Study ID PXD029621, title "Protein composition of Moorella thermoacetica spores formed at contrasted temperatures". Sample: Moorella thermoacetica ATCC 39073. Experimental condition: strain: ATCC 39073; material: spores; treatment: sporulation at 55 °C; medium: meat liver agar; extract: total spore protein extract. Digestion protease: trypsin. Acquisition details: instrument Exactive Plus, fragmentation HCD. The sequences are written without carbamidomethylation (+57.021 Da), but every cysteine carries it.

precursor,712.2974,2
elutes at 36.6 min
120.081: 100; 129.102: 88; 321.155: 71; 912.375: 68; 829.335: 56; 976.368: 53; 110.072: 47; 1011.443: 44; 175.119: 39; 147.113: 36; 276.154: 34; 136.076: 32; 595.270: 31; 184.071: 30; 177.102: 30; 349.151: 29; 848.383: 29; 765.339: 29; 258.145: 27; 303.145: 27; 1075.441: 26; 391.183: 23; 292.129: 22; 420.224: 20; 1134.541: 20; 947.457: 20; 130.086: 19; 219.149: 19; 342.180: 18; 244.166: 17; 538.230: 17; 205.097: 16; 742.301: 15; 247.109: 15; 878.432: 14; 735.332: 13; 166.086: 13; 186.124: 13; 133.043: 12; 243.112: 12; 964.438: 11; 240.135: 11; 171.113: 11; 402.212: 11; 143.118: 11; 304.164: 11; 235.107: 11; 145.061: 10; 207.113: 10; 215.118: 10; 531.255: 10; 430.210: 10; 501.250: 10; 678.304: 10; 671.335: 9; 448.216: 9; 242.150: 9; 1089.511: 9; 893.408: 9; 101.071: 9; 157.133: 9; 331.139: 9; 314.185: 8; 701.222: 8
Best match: GSGFVM[+15.9949]SM[+15.9949]GFDEK (99%)
Chemical formula: C60H90N14O22S2
Precursor error: +0.5 ppm
Matched intensity: 61%
Observed mass: 1422.580 Da
Explained peaks: 147.11 y1+ | 276.15 y2+ | 391.18 y3+ | 595.27 y5+ | 742.30 y6+ | 976.37 y8+ | 1075.44 y9+ | 538.23 y9++ | 145.06 b2+ | 349.15 b4+ | 448.22 b5+ | 829.34 b8+ | 129.10 y1-H2O+ | 130.09 y1-NH3+ | 258.15 y2-H2O+ | 678.30 y6-CH4SO+ | 765.34 y7-CH4SO+ | 912.38 y8-CH4SO+ | 1011.44 y9-CH4SO+ | 184.07 b3-H2O+ | 331.14 b4-H2O+ | 430.21 b5-H2O+ | 531.26 b6-CH4SO+ | 321.16 a4+ | 420.22 a5+ | 292.13 SGF internal | 304.16 GFV internal | 120.08 immonium F